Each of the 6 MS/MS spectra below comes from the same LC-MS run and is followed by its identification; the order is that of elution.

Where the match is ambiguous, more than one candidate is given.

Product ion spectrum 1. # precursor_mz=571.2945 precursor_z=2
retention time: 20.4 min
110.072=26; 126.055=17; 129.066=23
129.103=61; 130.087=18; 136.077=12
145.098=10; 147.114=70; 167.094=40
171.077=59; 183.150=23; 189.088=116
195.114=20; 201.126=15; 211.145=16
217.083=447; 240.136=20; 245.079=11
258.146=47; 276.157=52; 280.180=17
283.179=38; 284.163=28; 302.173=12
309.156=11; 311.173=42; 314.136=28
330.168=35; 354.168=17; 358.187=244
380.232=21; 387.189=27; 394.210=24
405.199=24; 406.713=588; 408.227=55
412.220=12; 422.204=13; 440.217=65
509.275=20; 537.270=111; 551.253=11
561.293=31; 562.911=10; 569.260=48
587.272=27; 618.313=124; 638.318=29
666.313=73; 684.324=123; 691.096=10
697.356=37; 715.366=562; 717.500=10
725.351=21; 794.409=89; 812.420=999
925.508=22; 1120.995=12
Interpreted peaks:
  147.114 y1
  276.157 y2
  405.199 y3
  561.293 y5
  618.313 y6
  715.366 y7
  358.187 y7(2+)
  812.420 y8
  406.713 y8(2+)
  925.508 y9
  217.083 b2
  330.168 b3
  638.318 b7
  129.103 y1-H2O
  130.087 y1-NH3
  258.146 y2-H2O
  387.189 y3-H2O
  697.356 y7-H2O
  794.409 y8-H2O
  189.088 a2
  302.173 a3
  183.150 int IP-CO
  195.114 int PP
  211.145 int IP
  309.156 int PPGG
  311.173 int PGGV
  408.227 int PPGGV
  440.217 int PGGVE
  537.270 int PPGGVE
  569.260 int PGGVEE
Possible identities:
#1 TDIPPGGVEEK (prob. 99%)
Precursor mass error: +7.2 ppm; Protein: Enoyl-CoA delta isomerase 2 (ECI2, O75521); Residues whose order the peaks leave open: T1-D2

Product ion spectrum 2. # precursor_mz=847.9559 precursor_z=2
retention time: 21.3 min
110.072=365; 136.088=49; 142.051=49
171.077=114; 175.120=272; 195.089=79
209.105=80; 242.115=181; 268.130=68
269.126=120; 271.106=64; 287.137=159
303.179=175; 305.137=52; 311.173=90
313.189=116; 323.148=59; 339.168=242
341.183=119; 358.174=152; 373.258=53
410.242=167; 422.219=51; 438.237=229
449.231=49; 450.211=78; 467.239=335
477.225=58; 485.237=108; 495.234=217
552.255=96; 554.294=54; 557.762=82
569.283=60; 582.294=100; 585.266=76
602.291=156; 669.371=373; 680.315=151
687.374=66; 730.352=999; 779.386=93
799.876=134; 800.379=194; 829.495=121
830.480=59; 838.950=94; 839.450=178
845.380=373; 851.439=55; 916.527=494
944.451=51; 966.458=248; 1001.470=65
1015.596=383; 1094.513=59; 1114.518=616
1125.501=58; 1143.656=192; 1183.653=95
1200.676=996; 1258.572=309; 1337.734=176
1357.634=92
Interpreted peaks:
  175.120 y1
  373.258 y3
  829.495 y8
  916.527 y9
  1015.596 y10
  1143.656 y11
  1200.676 y12
  1337.734 y13
  669.371 y13(2+)
  287.137 b3
  358.174 b4
  495.234 b5
  552.255 b6
  680.315 b7
  779.386 b8
  1183.653 y12-NH3
  269.126 b3-H2O
  477.225 b5-H2O
  467.239 a5
  838.950 p-H2O(2+)
  195.089 int HG
  209.105 int AH
  323.148 int NAH
  422.219 int HGQV
  110.072 immonium H
  839.450 p-H2O(2+) isotope
Possible identities:
#1 ATNAHGQVSTNAAVVVR (prob. 99%)
Precursor mass error: +6.6 ppm; Protein: Myomesin-2 (MYOM2, P54296); Residues whose order the peaks leave open: A1-N3, T10-V14

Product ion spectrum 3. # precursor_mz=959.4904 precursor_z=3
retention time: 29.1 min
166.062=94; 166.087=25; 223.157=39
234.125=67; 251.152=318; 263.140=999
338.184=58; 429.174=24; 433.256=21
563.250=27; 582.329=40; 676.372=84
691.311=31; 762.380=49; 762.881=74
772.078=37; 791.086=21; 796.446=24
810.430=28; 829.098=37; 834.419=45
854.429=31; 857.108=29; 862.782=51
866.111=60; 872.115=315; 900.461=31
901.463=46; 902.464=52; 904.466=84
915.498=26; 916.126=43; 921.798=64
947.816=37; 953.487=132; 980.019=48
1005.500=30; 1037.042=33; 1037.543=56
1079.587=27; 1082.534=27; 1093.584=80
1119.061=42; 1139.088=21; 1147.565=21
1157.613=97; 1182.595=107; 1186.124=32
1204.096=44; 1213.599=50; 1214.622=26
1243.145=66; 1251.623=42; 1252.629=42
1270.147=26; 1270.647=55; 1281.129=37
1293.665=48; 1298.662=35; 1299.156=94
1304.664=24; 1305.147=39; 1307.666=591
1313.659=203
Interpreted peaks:
  166.087 y1
  263.140 y2
  563.250 y6
  691.311 y7
  1005.500 y18(2+)
  1213.599 y22(2+)
  1270.147 y23(2+)
  1313.659 y24(2+)
  921.798 y25(3+)
  251.152 b2
  338.184 b3
  796.446 b14(2+)
  915.498 b16(2+)
  980.019 b17(2+)
  1037.042 b18(2+)
  1093.584 b19(2+)
  1157.613 b20(2+)
  1186.124 b21(2+)
  1243.145 b23(2+)
  1307.666 b24(2+)
  1304.664 y24-H2O(2+)
  1305.147 y24-NH3(2+)
  433.256 b4-H2O
  1298.662 b24-H2O(2+)
  1299.156 b24-NH3(2+)
  223.157 a2
  953.487 p-H2O(3+)
  1037.543 b18(2+) isotope
  1270.647 y23(2+) isotope
Possible identities:
#1 IHSLSSNKPQRPVFTHENIQGGGEPF (prob. 99%)
Precursor mass error: +4.5 ppm; Protein: Sorbin and SH3 domain-containing protein 2 (SORBS2, O94875); Residues whose order the peaks leave open: S5-K8, P9-F14, T15-H16

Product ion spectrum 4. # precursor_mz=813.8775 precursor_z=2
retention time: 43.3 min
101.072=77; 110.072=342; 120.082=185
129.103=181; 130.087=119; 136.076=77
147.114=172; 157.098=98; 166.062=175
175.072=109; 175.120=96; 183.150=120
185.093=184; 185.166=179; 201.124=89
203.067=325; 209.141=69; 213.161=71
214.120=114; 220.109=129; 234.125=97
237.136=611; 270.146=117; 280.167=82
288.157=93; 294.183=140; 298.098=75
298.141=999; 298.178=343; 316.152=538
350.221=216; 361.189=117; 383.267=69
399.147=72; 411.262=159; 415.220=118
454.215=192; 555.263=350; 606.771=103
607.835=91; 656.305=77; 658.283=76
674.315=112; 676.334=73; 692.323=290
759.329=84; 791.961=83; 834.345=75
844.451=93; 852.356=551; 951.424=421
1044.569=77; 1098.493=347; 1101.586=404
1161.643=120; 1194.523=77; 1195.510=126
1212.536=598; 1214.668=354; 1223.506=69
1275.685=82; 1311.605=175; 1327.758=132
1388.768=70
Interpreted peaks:
  147.114 y1
  294.183 y2
  454.215 y3
  555.263 y4
  692.323 y5
  852.356 y6
  951.424 y7
  1098.493 y8
  1212.536 y9
  606.771 y9(2+)
  1311.605 y10
  656.305 y10(2+)
  203.067 b2
  316.152 b3
  415.220 b4
  676.334 b6
  129.103 y1-H2O
  130.087 y1-NH3
  674.315 y5-H2O
  834.345 y6-H2O
  1194.523 y9-H2O
  1195.510 y9-NH3
  298.141 b3-H2O
  658.283 b11-H2O(2+)
  175.072 a2
  288.157 a3
  185.166 int LV-CO
  201.124 int SL
  213.161 int LV
  214.120 int VN
  298.098 int C[Carbamidomethyl]H
  361.189 int VNF
  399.147 int C[Carbamidomethyl]HT
  110.072 immonium H
  120.082 immonium F
Possible identities:
#1 DSLVNFVC[Carbamidomethyl]HTC[Carbamidomethyl]FK (prob. 99%)
Precursor mass error: +4.6 ppm; Protein: Histone-lysine N-methyltransferase SMYD1 (SMYD1, Q8NB12); Residues whose order the peaks leave open: D1-S2

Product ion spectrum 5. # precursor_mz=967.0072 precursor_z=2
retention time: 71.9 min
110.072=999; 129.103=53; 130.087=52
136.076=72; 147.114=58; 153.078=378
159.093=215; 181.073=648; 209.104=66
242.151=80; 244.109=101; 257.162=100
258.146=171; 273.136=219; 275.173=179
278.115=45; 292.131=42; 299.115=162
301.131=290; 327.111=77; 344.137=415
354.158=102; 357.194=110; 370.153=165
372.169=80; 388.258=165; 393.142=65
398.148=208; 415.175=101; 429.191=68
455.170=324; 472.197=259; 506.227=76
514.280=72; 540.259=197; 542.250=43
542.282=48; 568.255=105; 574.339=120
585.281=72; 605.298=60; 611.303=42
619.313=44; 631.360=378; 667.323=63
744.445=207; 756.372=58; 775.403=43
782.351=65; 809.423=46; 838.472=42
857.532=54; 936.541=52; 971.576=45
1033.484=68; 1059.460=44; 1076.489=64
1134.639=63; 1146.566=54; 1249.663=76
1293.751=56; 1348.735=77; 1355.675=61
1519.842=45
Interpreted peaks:
  147.114 y1
  275.173 y2
  388.258 y3
  574.339 y4
  631.360 y5
  744.445 y6
  857.532 y7
  971.576 y8
  1134.639 y9
  1249.663 y10
  1348.735 y11
  181.073 b1
  344.137 b2
  415.175 b3
  472.197 b4
  585.281 b5
  1076.489 b9
  129.103 y1-H2O
  130.087 y1-NH3
  257.162 y2-H2O
  258.146 y2-NH3
  1059.460 b9-NH3
  153.078 a1
  242.151 int LQ
  244.109 int GW
  278.115 int YN
  292.131 int YAG
  357.194 int IGW
  393.142 int DYN
  506.227 int DYNI
  110.072 immonium H
  136.076 immonium Y
  159.093 immonium W
Possible identities:
#1 [Carbamyl]-HYAGIVDYNIIGWLQK (prob. 99%)
Precursor mass error: +5.4 ppm; Protein: Myosin-7 (MYH7, P12883); Residues whose order the peaks leave open: none

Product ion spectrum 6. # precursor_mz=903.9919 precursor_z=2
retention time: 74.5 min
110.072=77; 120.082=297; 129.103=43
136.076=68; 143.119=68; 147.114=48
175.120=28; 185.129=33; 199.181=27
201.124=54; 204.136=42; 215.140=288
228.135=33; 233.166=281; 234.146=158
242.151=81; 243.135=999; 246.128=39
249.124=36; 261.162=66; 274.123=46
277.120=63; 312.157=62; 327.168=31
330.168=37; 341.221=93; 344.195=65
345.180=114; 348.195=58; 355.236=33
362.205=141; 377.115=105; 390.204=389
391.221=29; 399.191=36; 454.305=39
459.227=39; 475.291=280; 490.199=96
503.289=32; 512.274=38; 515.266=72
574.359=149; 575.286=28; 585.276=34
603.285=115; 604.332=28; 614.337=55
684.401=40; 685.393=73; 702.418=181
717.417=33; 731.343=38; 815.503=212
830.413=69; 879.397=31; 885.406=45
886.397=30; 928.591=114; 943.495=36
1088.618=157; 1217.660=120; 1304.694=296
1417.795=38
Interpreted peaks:
  147.114 y1
  234.146 y2
  362.205 y3
  475.291 y4
  574.359 y5
  702.418 y6
  815.503 y7
  928.591 y8
  1088.618 y9
  1217.660 y10
  1304.694 y11
  243.135 b2
  390.204 b3
  503.289 b4
  879.397 b7
  129.103 y1-H2O
  344.195 y3-H2O
  345.180 y3-NH3
  684.401 y6-H2O
  685.393 y6-NH3
  215.140 a2
  201.124 int IS
  228.135 int QV
  233.166 int FI-CO
  242.151 int IQ
  246.128 int C[Carbamidomethyl]I-CO
  249.124 int EF-CO
  261.162 int FI
  274.123 int C[Carbamidomethyl]I
  277.120 int EF
  312.157 int ISE-H2O
  330.168 int ISE
  341.221 int IQV
  348.195 int FIS
  355.236 int IIQ
  377.115 int SEC[Carbamidomethyl]
  454.305 int IIQV
  490.199 int ISEC[Carbamidomethyl]
  515.266 int C[Carbamidomethyl]IIQ
  120.082 immonium F
Possible identities:
#1 LEFISEC[Carbamidomethyl]IIQVLQSK (prob. 99%)
Precursor mass error: +5.3 ppm; Protein: Myoglobin (MB, P02144); Residues whose order the peaks leave open: L1-E2

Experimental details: Taxonomy: Homo sapiens. Recorded for this sample: clinical group: histologically normal; time: adult; material: heart; extract: basic reversed-phase peptide fractionation; method: basic reversed-phase fractionation, LTQ Orbitrap Velos; fraction: 17. Frag. method: HCD.